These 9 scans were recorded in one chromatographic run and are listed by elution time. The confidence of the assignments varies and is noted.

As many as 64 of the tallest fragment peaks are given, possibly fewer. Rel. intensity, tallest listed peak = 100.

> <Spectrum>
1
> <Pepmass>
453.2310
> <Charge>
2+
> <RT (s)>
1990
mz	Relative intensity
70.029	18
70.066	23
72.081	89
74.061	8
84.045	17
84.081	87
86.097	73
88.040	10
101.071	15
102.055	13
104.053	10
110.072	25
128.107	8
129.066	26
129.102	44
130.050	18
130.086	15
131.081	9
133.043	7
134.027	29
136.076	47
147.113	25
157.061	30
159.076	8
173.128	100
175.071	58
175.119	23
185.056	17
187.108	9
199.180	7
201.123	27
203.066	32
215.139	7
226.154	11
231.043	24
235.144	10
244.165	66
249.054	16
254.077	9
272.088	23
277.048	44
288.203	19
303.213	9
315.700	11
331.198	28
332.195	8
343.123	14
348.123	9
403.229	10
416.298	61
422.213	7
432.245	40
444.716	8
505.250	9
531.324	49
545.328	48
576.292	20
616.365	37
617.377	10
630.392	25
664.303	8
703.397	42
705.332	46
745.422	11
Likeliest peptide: N(+0.98)SSAITSPK (prob. 0.98)
Modifications: deamidation on N1
Calculated monoisotopic mass: 904.4502 Da
Protein: Calcium/calmodulin-dependent protein kinase type II subunit beta (Camk2b, P28652)
Neutral mass: 904.447 Da
Peak labels:
70.07	imm. P
74.06	imm. T
84.08	imm. K-17
86.10	imm. L/I
88.04	a1
129.10	y1-18
130.09	y1-17
147.11	y1
175.07	a2
185.06	b2-18
203.07	b2
226.15	y2-18
244.17	y2
272.09	b3-18
331.20	y3
343.12	b4-18
432.25	y4
444.72	prec-17^2
545.33	y5
616.37	y6
703.40	y7

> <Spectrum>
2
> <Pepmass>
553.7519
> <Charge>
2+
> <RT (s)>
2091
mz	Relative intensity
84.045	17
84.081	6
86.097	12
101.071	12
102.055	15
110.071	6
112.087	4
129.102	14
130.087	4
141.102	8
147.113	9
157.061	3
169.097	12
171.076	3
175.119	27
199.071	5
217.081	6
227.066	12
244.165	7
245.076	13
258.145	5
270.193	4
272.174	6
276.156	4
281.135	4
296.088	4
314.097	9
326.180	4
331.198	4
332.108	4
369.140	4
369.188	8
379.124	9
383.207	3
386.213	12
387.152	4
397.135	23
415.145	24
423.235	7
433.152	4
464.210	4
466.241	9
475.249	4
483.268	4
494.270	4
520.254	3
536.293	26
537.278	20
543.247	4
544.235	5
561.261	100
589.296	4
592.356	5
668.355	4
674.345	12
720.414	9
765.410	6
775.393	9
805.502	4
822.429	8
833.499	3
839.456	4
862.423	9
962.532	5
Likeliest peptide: (+42.01)-SDSTIPSSDR (prob. 0.85) / something else (prob. 0.15)
Modifications: acetylation on the N-terminus
Calculated monoisotopic mass: 1105.4887 Da
Protein: Isoform 2 of Ankyrin-2 (Ank2, Q8C8R3-2)
Neutral mass: 1105.489 Da
Peak labels:
86.10	imm. L/I
102.06	a1
112.09	imm. R-17
175.12	y1
217.08	a2
227.07	b2-18
245.08	b2
281.14	y5^2
314.10	b3-18
332.11	b3
387.15	internal PSSD
415.15	b4-18
433.15	b4
464.21	y4
543.25	y5-18
544.24	y5-17
561.26	y5
674.35	y6
775.39	y7
862.42	y8

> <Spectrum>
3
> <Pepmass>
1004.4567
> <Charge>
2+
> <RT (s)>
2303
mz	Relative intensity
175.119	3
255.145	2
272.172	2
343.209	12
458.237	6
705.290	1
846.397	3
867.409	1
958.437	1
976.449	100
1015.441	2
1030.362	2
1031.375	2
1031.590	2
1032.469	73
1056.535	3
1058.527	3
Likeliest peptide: not identified
Neutral mass: 2006.899 Da

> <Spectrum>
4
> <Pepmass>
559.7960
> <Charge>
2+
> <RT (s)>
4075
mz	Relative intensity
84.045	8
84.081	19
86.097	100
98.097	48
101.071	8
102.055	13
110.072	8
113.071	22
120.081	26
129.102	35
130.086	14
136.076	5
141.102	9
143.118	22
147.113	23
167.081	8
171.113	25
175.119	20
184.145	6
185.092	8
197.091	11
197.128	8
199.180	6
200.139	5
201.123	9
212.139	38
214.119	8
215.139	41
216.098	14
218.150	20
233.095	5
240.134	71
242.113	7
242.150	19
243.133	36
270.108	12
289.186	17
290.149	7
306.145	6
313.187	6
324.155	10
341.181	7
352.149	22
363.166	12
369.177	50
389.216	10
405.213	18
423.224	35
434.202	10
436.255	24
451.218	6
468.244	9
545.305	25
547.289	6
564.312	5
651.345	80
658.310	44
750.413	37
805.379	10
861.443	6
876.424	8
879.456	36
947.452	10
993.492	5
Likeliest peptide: (+26.02)-VNEVSQFAAK (prob. 0.85) / something else (prob. 0.15)
Modifications: an acetaldehyde adduct on the N-terminus
Calculated monoisotopic mass: 1117.5768 Da
Protein: Spectrin alpha chain, non-erythrocytic 1 (Sptan1, P16546)
Neutral mass: 1117.577 Da
Peak labels:
84.05	imm. E-18
84.08	imm. K-17
98.10	a1
101.07	imm. Q
102.06	imm. E
120.08	imm. F
129.10	y1-18
130.09	y1-17
147.11	y1
200.14	y2-18
201.12	y2-17
212.14	a2
216.10	internal SQ
218.15	y2
240.13	b2
289.19	y3
290.15	internal FAA
341.18	a3
352.15	b3-17
363.17	internal SQF
369.18	b3
434.20	internal SQFA
436.26	y4
451.22	b4-17
468.24	b4
547.29	y5-17
564.31	y5
651.35	y6
750.41	y7
861.44	y8-18
879.46	y8
993.49	y9

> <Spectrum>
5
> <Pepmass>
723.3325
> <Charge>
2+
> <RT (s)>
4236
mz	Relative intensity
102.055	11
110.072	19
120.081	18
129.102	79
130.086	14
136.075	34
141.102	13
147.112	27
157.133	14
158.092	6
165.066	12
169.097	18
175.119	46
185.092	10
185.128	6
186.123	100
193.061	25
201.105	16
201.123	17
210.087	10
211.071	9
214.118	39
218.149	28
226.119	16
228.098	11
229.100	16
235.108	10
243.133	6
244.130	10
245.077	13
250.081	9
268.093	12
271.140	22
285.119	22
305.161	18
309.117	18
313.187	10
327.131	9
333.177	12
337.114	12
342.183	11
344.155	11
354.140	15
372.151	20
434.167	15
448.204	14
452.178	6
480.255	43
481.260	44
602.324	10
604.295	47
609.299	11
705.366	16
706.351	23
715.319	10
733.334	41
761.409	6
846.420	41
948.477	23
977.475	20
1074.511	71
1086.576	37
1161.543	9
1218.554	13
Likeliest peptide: (+42.01)-QGGSPMIEGVDDAK (prob. 0.55) / something else (prob. 0.45)
Neutral mass: 1444.650 Da
Peak labels:
102.06	imm. E
129.10	y1-18
130.09	y1-17
147.11	y1
201.12	y2-17
210.09	b2-18
211.07	b2-17
218.15	y2
228.10	b2
268.09	b3-17
285.12	b3
333.18	y3
342.18	internal PMI
344.16	a4
354.14	b4-18
372.15	b4
448.20	y4
452.18	b5-17
604.30	y6
715.32	y7-18
733.33	y7
846.42	y8
1074.51	y10
1161.54	y11
1218.55	y12

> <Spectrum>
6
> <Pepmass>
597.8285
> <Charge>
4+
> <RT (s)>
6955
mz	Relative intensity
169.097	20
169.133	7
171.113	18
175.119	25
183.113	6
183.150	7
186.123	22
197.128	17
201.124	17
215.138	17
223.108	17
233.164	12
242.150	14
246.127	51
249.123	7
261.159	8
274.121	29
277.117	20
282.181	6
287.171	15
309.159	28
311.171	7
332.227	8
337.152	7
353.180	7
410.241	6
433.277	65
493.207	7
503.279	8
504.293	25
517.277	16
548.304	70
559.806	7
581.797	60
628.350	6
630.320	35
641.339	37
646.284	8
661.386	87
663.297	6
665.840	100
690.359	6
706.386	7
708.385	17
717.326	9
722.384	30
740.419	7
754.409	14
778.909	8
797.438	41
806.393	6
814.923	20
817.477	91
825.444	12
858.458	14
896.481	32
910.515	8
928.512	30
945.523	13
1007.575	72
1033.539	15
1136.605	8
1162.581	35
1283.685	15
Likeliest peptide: (+42.01)-RLEAELAAHEPAIQGVLDTGKK (prob. 0.65) / something else (prob. 0.35)
Neutral mass: 2387.285 Da
Peak labels:
169.10	internal PA
186.12	internal GK
242.15	internal IQ
282.18	internal PAI
287.17	internal TGK
332.23	y3
410.24	internal PAIQ
433.28	y4
517.28	b9^2
548.30	y5
581.80	b10^2
630.32	b11^2
661.39	y6
665.84	b12^2
722.38	b13^2
754.41	b6
814.92	b15^2
817.48	y8
825.44	b7
896.48	b8
928.51	y9-17
1033.54	b9
1162.58	b10

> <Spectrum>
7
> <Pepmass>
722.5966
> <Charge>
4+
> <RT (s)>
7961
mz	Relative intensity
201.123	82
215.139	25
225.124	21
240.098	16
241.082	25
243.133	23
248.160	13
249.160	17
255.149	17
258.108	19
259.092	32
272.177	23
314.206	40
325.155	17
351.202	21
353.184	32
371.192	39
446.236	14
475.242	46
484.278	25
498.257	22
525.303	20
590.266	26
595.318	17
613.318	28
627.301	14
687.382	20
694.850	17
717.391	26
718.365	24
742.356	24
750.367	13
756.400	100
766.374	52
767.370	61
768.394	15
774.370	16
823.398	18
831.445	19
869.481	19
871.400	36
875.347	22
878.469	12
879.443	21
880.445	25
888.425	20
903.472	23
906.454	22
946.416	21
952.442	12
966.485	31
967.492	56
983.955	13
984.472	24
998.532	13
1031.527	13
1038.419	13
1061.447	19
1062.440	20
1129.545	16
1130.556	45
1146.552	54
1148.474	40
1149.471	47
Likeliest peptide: (+42.01)-LSQLEEELEEEQNNSELLKDHYR (prob. 0.85) / something else (prob. 0.15)
Modifications: acetylation on the N-terminus
Calculated monoisotopic mass: 2886.3519 Da
Protein: Myosin-14 (Myh14, Q6URW6)
Neutral mass: 2886.357 Da
Peak labels:
215.14	a2
225.12	b2-18
243.13	b2
353.18	b3-18
371.19	b3
475.24	y3
484.28	b4
590.27	y4
613.32	b5
694.85	y11^2
718.37	y5
742.36	b6
750.37	y12-17^2
823.40	y13^2
831.45	y6
871.40	b7
952.44	y15^2
966.49	b8-18
984.47	b8

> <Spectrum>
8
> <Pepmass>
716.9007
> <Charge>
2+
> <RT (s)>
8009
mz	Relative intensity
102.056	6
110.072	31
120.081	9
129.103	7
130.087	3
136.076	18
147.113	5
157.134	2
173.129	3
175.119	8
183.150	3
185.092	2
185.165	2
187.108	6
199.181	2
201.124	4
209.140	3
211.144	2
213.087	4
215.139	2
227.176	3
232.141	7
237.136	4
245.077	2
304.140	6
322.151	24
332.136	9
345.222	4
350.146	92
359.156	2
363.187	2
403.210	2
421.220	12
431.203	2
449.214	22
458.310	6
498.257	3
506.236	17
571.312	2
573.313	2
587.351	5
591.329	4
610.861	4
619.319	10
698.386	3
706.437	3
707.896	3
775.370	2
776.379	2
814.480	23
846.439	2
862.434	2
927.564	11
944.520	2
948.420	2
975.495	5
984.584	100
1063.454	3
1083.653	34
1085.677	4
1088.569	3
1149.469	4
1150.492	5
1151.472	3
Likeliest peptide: (+26.02)-EGHVGLVQELLGR (prob. 0.90)
Modifications: an acetaldehyde adduct on the N-terminus
Calculated monoisotopic mass: 1431.7834 Da
Protein: Ankyrin-2 (Ank2, Q8C8R3)
Neutral mass: 1431.787 Da
Peak labels:
102.06	imm. E
110.07	imm. H
175.12	y1
185.09	a2
199.18	internal LL-28
209.14	internal HV-28
213.09	b2
227.18	internal LL
232.14	y2
237.14	internal HV
322.15	a3
332.14	b3-18
345.22	y3
350.15	b3
421.22	a4
431.20	b4-18
449.21	b4
458.31	y4
506.24	b5
587.35	y5
591.33	a6
610.86	y11^2
619.32	b6
698.39	y6-17
707.90	prec-18^2
814.48	y7
927.56	y8
975.50	b9
984.58	y9
1083.65	y10
1088.57	b10

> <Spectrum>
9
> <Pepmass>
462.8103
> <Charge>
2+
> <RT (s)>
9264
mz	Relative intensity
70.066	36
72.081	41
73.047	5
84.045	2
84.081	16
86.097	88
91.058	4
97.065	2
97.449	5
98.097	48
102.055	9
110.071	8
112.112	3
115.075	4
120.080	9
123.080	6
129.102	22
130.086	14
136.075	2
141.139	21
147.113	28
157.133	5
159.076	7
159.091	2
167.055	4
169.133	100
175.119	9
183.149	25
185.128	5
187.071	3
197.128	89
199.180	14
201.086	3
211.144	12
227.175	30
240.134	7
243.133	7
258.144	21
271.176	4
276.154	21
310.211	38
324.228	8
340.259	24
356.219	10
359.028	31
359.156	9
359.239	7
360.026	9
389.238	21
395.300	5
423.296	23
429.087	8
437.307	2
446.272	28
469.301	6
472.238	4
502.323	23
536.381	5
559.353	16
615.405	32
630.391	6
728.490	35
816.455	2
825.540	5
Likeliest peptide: (+26.02)-VALLLLEK (prob. 0.80) / something else (prob. 0.20)
Neutral mass: 923.606 Da
Peak labels:
72.08	imm. V
84.05	imm. E-18
84.08	imm. K-17
86.10	imm. L/I
98.10	a1
102.06	imm. E
129.10	y1-18
130.09	y1-17
147.11	y1
157.13	internal AL-28
169.13	a2
185.13	internal AL
197.13	b2
199.18	internal LL-28
227.18	internal LL
243.13	internal LE
258.14	y2-18
276.15	y2
310.21	b3
340.26	internal LLL
356.22	internal LLE
389.24	y3
395.30	a4
423.30	b4
469.30	internal LLLE
502.32	y4
536.38	b5
615.41	y5
728.49	y6

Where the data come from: The biological source of the sample is Mus musculus. Conditions of this sample: material: whole brain lysate immunoprecipitate; treatment: control IgG IP; extract: gel plug in-gel tryptic digest. The digesting enzyme was trypsin. Instrument: Q Exactive Plus.